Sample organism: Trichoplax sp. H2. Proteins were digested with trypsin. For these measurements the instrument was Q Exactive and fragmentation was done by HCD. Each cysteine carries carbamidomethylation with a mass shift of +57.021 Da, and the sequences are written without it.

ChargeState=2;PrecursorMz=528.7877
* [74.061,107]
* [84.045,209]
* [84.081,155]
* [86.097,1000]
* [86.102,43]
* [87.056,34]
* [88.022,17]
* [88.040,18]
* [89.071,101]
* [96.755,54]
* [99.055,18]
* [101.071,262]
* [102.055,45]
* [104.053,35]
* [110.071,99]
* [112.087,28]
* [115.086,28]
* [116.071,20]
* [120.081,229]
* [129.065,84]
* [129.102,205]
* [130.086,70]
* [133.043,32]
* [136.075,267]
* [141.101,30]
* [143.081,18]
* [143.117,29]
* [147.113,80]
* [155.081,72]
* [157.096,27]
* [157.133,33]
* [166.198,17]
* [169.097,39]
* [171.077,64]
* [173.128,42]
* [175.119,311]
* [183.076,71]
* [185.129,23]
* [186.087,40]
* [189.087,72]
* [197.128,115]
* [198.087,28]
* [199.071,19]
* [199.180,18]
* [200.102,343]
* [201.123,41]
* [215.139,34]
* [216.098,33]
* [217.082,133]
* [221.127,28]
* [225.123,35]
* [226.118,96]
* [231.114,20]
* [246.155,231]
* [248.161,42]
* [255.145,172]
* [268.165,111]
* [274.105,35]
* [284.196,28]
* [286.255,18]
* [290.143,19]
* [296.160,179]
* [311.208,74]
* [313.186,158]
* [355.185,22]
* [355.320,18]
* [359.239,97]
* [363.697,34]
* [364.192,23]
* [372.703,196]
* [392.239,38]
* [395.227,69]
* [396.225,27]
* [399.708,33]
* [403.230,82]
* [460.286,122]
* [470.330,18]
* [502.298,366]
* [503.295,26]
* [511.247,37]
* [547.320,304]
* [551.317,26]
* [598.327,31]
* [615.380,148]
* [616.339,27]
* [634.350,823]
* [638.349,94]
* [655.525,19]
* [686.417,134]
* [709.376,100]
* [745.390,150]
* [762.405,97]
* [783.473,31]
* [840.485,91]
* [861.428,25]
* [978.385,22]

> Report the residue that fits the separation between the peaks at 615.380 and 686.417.
Delta = 71.037; match: alanine (A) (residue mass 71.037).

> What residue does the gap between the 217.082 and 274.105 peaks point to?
The spacing of 57.023 matches glycine (G), whose residue mass is 57.021.

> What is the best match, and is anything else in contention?
  TDGPAIVIDR	high

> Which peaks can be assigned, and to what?
175.119 -> y1, 290.143 -> y2, 403.230 -> y3, 502.298 -> y4, 615.380 -> y5, 686.417 -> y6, 783.473 -> y7, 392.239 -> y7^2, 840.485 -> y8, 217.082 -> b2, 274.105 -> b3, 199.071 -> b2-H2O, 74.061 -> a1, 189.087 -> a2, 226.118 -> int GPA, 284.196 -> int AIV, 86.097 -> imm L/I, 88.040 -> imm D, 112.087 -> imm R-NH3